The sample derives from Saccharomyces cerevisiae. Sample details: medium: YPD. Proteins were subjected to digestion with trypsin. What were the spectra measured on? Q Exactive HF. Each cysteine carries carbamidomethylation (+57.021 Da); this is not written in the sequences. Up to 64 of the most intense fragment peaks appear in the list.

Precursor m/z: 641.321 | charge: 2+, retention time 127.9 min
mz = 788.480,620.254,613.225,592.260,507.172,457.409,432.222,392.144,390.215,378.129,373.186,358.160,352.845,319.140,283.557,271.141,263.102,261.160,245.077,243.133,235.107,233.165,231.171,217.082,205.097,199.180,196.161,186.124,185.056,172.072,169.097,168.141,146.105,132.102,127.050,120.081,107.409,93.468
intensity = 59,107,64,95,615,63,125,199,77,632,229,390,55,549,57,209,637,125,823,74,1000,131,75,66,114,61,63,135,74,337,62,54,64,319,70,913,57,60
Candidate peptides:
#1 DFDEIIFGNVL [0.99]
Mods: none | Elemental formula: C60H88N12O19 | Theoretical neutral mass: 1280.6289 Da | Intensity explained: 85% | Backbone bonds with an ion: 6 of 10 | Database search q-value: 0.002 | Source protein: Acetyl-CoA acetyltransferase (ERG10, P41338) | Protein positions: 50-60 | Peptide ends: one end was not made by the enzyme | Order not shown by the fragments: D1-F2, I6-N9
Identified fragments: 132.102 y1 | 231.171 y2 | 263.102 b2 | 378.129 b3 | 507.172 b4 | 620.254 b5 | 235.107 a2 | 592.260 a5 | 172.072 GN internal | 205.097 FG internal | 217.082 DE-CO internal | 233.165 IF-CO internal | 243.133 EI internal | 245.077 DE internal | 261.160 IF internal | 271.141 GNV internal | 319.140 FGN internal | 358.160 DEI internal | 392.144 FDE internal | 432.222 IFGN internal | 120.081 immonium F